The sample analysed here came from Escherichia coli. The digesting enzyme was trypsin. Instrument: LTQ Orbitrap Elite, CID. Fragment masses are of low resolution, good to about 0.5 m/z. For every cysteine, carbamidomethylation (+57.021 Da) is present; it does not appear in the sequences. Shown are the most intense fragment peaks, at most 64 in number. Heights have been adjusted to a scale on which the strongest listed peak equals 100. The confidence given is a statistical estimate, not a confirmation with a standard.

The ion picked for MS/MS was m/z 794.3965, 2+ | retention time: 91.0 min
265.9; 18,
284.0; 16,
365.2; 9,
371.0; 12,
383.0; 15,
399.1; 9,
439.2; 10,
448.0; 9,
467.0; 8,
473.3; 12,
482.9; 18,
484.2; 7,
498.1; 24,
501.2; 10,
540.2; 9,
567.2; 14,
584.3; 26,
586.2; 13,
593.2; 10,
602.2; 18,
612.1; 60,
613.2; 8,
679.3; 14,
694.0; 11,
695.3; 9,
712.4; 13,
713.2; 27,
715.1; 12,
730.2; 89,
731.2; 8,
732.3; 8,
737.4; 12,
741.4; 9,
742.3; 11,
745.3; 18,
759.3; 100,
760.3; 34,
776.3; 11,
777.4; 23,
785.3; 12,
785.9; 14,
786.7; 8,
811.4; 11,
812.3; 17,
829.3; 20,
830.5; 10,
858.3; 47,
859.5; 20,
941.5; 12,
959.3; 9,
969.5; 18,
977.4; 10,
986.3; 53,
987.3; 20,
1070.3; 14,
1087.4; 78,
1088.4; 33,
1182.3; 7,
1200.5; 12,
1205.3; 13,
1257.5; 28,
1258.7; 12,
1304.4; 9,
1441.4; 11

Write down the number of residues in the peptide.
A total of 14 residues.

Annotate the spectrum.
284.0 is y2 | 383.0 is y3 | 498.1 is y4 | 612.1 is y5 | 759.3 is y6 | 858.3 is y7 | 986.3 is y8 | 1087.4 is y9 | 1200.5 is y10 | 1257.5 is y11 | 694.0 is y12^2 | 737.4 is y13^2 | 501.2 is b5 | 602.2 is b6 | 730.2 is b7 | 829.3 is b8 | 1205.3 is b11 | 1304.4 is b12 | 1441.4 is b13 | 371.0 is b4-NH3 | 713.2 is b7-NH3 | 812.3 is b8-NH3 | 959.3 is b9-NH3 | 785.3 is precursor-H2O^2 | 613.2 is y5 isotope | 731.2 is b7 isotope | 760.3 is y6 isotope | 830.5 is b8 isotope | 987.3 is y8 isotope | 1088.4 is y9 isotope | 1258.7 is y11 isotope

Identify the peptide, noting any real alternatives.
NSEGLTQVFNDVHK [99%]

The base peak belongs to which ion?
mz=759.3; ion=y6; description=the last 6 residues (FNDVHK), charge 1+

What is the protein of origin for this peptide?
N-acetylneuraminate epimerase (nanM, Q8X554), residues 96 to 109.